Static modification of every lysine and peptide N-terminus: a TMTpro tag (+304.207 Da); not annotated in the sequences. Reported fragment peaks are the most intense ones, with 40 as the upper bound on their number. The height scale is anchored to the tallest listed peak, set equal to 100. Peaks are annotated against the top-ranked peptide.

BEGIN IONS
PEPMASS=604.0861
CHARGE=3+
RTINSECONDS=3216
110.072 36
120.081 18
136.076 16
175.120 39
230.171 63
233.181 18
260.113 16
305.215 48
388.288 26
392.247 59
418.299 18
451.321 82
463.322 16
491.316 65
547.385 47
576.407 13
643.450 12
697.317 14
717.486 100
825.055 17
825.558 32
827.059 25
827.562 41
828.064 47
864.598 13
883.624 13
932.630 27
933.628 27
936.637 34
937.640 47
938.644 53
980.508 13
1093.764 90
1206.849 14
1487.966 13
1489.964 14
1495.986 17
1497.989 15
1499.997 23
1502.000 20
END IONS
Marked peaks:
tag ion 305.215
b1 392.247
y1 451.321
a2 463.322
b2 491.316
y4(2+) 547.385
a3 576.407
PIK internal 643.450
b4 717.486
y2 883.624
y4 1093.764
y5 1206.849
Candidate peptides: {"SVIIPIKK": "99%"}
Formula: C67[13C]21H155N13[15N]6O19; Error: +5.0 ppm; Protein's organism: Mus musculus; Residues whose order the peaks leave open: P5-I6

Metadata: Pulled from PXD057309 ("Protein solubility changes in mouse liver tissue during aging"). Organism(s): Mus musculus. Experimental condition: run type: fraction series; material: liver; fraction: 22. The peptides result from digestion with trypsin. Setup: Orbitrap Exploris 480, HCD.